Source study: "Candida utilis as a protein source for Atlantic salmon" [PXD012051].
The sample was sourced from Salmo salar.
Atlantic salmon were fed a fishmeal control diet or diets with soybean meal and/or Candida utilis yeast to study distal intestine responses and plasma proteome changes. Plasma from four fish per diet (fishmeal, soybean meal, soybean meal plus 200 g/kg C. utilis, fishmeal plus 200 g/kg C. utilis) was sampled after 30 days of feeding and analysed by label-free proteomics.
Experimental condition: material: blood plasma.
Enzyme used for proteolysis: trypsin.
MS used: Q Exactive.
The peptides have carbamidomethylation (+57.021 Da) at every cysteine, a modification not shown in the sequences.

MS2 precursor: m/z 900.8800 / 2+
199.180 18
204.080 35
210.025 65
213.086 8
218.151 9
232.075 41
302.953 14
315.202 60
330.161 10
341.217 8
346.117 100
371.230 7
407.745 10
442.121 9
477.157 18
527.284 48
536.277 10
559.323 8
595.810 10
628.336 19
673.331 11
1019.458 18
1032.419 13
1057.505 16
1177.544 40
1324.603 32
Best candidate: CANMFGTFEDTPDPAK
Chance of being right: 99%
Formula: C77H113N19O27S2
Monoisotopic mass: 1799.7495 Da
Precursor error: -2.2 ppm
Matched intensity: 67%
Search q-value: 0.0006
Observed mass: 1799.745 Da
Peptide ends: one end was not made by the enzyme
Residues the ladder does not order: C1-A2, G6-T7, F8-D10, P12-D13, A15-K16
Fragment matches: 346.117 [b3+], 315.202 [y3+], 527.284 [y5+], 232.075 [b2+], 1177.544 [y11+], 204.080 [a2+], 1324.603 [y12+], 628.336 [y6+], 1019.458 [y9+], 477.157 [b4+], 218.151 [y2+], 213.086 [int(PD)]